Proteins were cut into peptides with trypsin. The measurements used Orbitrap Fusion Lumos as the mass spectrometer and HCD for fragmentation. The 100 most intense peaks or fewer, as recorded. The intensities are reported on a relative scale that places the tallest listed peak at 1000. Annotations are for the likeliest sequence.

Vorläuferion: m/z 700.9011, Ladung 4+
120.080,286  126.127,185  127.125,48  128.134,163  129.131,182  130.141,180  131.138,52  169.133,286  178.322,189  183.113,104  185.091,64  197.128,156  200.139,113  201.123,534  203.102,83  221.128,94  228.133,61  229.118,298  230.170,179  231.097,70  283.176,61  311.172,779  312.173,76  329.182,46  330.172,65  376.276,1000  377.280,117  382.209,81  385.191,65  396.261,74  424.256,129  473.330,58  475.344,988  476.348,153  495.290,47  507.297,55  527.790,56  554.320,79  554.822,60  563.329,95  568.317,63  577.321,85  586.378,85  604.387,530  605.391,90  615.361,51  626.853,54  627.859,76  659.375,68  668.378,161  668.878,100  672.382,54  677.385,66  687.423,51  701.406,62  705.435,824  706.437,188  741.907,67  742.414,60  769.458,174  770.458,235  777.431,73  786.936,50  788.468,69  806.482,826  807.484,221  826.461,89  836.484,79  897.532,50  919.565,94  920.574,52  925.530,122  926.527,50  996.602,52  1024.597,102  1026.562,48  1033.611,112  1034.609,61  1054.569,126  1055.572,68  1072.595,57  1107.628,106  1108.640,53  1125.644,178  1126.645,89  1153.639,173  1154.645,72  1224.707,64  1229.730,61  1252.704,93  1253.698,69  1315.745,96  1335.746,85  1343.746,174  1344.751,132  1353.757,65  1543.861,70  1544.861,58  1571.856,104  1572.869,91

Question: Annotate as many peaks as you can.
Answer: {"376.276": "y1 +K[TMT6plex]", "475.344": "y2 +V", "604.387": "y3 +E", "705.435": "y4 +T", "806.482": "y5 +T", "919.565": "y6 +I", "1033.611": "y7 +N", "1229.730": "y9 +PV", "229.118": "b2 +VE", "769.458": "b7", "1054.569": "b10 +PGM", "527.790": "b10^2+", "1153.639": "b11 +V", "577.321": "b11^2+", "1252.704": "b12 +V", "626.853": "b12^2+", "1353.757": "b13 +T", "677.385": "b13^2+", "1571.856": "b15 +FA", "586.378": "y3-H2O", "687.423": "y4-H2O", "788.468": "y5-H2O", "568.317": "b11-H2O^2+", "1335.746": "b13-H2O", "668.378": "b13-H2O^2+", "741.907": "b14-H2O^2+", "777.431": "b15-H2O^2+", "201.123": "a2", "1125.644": "a11", "1224.707": "a12", "1543.861": "a15", "169.133": "int. PV-CO", "185.091": "int. TT-H2O", "197.128": "int. PV", "200.139": "int. NI-CO", "203.102": "int. TT", "228.133": "int. NI", "231.097": "int. ET", "311.172": "int. PVN", "329.182": "int. NIT", "382.209": "int. APVN", "385.191": "int. PGMV", "424.256": "int. PVNI", "120.080": "imm(F)", "230.170": "tag ion", "126.127": "tag reporter", "127.125": "tag reporter", "128.134": "tag reporter", "129.131": "tag reporter", "130.141": "tag reporter", "131.138": "tag reporter", "312.173": "int. PVN isotope", "377.280": "y1 isotope", "476.348": "y2 isotope", "605.391": "y3 isotope", "668.878": "b13-H2O^2+ isotope", "706.437": "y4 isotope", "742.414": "b14-H2O^2+ isotope", "807.484": "y5 isotope", "920.574": "y6 isotope", "1034.609": "y7 isotope", "1055.572": "b10 isotope", "1126.645": "a11 isotope", "1154.645": "b11 isotope", "1253.698": "b12 isotope", "1544.861": "a15 isotope", "1572.869": "b15 isotope"}

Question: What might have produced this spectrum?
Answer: VETGILRPGMVVTFAPVNITTEVK[TMT6plex] [secure]

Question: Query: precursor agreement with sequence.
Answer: theoretical_mz=700.9016; error=-0.7 ppm.

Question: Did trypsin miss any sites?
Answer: No missed cleavages.

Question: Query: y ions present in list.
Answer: y1, y2, y3, y4, y5, y6, y7 and y9.